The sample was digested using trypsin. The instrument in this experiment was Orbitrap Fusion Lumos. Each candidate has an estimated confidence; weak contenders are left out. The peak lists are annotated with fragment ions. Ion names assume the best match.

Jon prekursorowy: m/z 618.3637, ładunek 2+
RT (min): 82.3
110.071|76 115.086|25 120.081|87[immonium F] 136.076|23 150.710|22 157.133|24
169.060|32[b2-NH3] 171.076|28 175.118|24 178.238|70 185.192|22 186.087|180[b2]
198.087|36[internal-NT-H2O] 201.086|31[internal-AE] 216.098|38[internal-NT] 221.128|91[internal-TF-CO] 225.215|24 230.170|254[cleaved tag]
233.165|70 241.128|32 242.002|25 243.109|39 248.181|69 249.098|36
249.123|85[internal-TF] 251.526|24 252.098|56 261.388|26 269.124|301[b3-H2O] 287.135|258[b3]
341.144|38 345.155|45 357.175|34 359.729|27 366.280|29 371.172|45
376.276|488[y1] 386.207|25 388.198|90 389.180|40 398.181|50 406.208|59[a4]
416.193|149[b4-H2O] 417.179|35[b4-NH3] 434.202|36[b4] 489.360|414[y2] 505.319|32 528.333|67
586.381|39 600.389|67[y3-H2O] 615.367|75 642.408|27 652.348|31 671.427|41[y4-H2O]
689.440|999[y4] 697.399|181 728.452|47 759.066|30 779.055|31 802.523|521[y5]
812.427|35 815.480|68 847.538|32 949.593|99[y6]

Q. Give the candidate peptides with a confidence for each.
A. ANTFIAELK[TMT6plex]
Match confidence: 99%

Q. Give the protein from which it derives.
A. Malate dehydrogenase, mitochondrial (MDH2, K0J107), residues 177 to 185.